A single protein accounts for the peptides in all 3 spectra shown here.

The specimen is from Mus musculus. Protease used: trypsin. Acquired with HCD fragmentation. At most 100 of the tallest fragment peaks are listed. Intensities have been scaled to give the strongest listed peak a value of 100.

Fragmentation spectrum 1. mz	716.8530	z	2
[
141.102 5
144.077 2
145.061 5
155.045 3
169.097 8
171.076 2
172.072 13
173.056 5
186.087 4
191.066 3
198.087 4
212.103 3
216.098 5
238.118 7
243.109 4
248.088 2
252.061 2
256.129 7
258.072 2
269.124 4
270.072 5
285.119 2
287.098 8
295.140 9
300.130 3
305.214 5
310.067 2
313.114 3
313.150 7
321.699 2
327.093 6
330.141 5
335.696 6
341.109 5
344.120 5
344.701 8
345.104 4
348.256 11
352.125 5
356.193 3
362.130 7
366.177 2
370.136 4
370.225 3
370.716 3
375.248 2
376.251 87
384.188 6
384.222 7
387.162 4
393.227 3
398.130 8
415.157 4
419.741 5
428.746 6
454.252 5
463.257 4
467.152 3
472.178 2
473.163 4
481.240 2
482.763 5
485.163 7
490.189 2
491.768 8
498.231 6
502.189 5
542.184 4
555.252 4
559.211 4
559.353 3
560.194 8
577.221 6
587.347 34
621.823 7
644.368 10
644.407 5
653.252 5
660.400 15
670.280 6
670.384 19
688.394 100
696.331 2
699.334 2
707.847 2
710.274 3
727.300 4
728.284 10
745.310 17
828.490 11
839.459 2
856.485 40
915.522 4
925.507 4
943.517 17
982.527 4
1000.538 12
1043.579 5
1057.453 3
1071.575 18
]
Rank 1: (+304.21)-APNTPASGANGDG
Probability: 0.99
Also possible: none close
What each peak is:
mz,ion
141.102,PA-CO internal
144.077,NG-CO internal
145.061,SG internal
169.097,PA internal
172.072,NG internal
173.056,y2-H2O
186.087,AN internal
191.066,y2
198.087,NT-H2O internal
212.103,PN internal
216.098,NT internal
238.118,PAS-H2O internal
243.109,GAN internal
248.088,y3
256.129,PAS internal
287.098,NGD internal
295.140,PNT-H2O internal
300.130,GANG internal
305.214,whole tag
313.150,PNT internal
330.141,SGAN internal
344.120,y4-H2O
345.104,y4-NH3
348.256,a1
362.130,y4
376.251,b1
384.188,NTPA internal
415.157,y5-H2O
472.178,y6-H2O
473.163,y6-NH3
481.240,PNTPA internal
490.189,y6
498.231,PASGAN internal
559.211,y7-H2O
559.353,a3
560.194,y7-NH3
577.221,y7
587.347,b3
660.400,a4
670.384,b4-H2O
688.394,b4
707.847,p-H2O++
727.300,y9-H2O
728.284,y9-NH3
745.310,y9
828.490,a6
839.459,b6-NH3
856.485,b6
915.522,a7
925.507,b7-H2O
943.517,b7
982.527,b8-H2O
1000.538,b8
1043.579,a9
1057.453,y12
1071.575,b9

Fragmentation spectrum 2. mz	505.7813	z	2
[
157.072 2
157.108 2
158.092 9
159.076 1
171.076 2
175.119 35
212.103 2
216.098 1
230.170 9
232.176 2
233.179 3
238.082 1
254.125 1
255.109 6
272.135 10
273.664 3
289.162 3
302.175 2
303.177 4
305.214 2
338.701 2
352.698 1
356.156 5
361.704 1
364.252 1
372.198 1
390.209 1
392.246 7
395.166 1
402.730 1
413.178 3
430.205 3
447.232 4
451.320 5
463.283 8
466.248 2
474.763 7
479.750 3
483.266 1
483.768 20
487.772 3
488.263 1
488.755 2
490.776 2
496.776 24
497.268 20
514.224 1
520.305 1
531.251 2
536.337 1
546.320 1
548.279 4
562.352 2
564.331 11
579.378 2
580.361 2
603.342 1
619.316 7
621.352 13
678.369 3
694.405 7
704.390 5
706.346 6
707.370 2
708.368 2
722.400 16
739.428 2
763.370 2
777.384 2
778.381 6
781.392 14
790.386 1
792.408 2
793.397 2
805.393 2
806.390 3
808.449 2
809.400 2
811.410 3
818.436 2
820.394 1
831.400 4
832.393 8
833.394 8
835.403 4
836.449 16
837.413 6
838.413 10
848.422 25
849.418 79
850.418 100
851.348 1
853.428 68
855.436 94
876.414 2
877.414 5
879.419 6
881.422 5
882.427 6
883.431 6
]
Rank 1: (+304.21)-SATGTNR
Probability: 0.99
Also possible: none close
What each peak is:
mz,ion
157.108,y1-H2O
158.092,y1-NH3
175.119,y1
272.135,y2-NH3
289.162,y2
305.214,whole tag
364.252,a1
372.198,y3-H2O
390.209,y3
392.246,b1
430.205,y4-NH3
447.232,y4
463.283,b2
496.776,p-H2O++
497.268,p-NH3++
531.251,y5-NH3
536.337,a3
546.320,b3-H2O
548.279,y5
564.331,b3
603.342,b4-H2O
619.316,y6
621.352,b4
694.405,a5
704.390,b5-H2O
722.400,b5
808.449,a6
818.436,b6-H2O
836.449,b6

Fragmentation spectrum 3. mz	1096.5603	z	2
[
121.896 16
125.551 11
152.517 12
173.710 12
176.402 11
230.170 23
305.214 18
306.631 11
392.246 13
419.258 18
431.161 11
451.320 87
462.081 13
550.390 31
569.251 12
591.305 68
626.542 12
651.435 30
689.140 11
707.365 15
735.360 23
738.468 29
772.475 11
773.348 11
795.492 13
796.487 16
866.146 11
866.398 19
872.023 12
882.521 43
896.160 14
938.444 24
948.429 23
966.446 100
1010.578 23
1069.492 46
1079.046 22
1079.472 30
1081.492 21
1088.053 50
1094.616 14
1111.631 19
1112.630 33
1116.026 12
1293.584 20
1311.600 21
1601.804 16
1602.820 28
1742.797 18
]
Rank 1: (+304.21)-NGDGSMSQTQSGSTVK(+304.21)
Probability: 0.99
Also possible: none close
What each peak is:
mz,ion
305.214,whole tag
419.258,b1
451.320,y1
550.390,y2
591.305,b3
651.435,y3
707.365,a5
735.360,b5
738.468,y4
795.492,y5
866.398,b6
882.521,y6
1010.578,y7
1081.492,b8
1088.053,p-NH3++
1111.631,y8
1293.584,b10-NH3
1601.804,y13
1602.820,y13 13C

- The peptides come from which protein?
  Protease 1 (P15636, Achromobacter lyticus).

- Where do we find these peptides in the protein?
  APNTPASGANGDG (287-299), NGDGSMSQTQSGSTVK (296-311), SATGTNR (422-428).

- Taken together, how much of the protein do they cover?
  5% coverage, from 32 of 653 residues.